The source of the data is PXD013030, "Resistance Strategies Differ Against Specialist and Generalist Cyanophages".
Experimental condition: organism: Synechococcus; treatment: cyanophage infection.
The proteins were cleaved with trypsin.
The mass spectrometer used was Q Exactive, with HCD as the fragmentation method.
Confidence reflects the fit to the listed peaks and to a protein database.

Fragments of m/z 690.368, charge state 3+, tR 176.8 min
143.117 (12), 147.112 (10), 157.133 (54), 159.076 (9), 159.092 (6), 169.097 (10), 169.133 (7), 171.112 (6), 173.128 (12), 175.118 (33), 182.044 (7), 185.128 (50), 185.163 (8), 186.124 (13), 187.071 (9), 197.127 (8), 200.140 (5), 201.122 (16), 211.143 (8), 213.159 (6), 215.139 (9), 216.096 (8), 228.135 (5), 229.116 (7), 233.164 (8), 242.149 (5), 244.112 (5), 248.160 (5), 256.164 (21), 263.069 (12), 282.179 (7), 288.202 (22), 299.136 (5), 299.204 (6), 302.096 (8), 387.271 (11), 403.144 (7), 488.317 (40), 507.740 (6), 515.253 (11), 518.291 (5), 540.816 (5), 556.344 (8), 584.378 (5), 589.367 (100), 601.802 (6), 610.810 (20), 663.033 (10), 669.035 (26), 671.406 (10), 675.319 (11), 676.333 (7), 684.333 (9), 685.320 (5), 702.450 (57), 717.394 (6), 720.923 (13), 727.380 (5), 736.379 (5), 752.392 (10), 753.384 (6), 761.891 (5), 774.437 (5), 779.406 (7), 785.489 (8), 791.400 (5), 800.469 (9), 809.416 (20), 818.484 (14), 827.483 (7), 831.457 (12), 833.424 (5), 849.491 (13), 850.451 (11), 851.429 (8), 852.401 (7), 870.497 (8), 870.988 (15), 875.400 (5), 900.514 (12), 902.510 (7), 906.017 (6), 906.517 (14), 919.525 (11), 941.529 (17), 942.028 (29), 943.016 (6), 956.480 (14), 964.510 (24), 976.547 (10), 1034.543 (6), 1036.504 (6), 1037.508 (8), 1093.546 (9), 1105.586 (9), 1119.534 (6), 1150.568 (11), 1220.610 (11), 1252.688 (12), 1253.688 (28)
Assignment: LALK(cam)TSFTGEDM(ox)LTTVLR (0.50) or (cam)-LALKTSFTGEDM(ox)LTTVLR (0.35)
Same sequence; the site is what is uncertain.
Labelled peaks, taking the likeliest candidate:
a2 157.133
internal TG 159.076
internal TV-28 173.128
y1 175.118
b2 185.128
internal VL-28 185.163
internal GE 187.071
internal LT-18 197.127
internal TV 201.122
internal VL 213.159
internal LT 215.139
b4-18^2 233.164
internal DM(ox) 263.069
y2 288.202
internal GED 302.096
y3 387.271
internal TGED 403.144
y4 488.317
b5 584.378
y5 589.367
b11-18^2 601.802
b11^2 610.810
precursor-64^3 669.035
b6 671.406
b12-18^2 675.319
b12^2 684.333
y6 702.450
y7-64 785.489
b14^2 791.400
b7-18 800.469
b7 818.484
y7 849.491
y8-64 900.514
b8-17 902.510
b8 919.525
y8 964.510
b9 976.547
y9 1093.546
b10 1105.586
y10 1150.568
b11 1220.610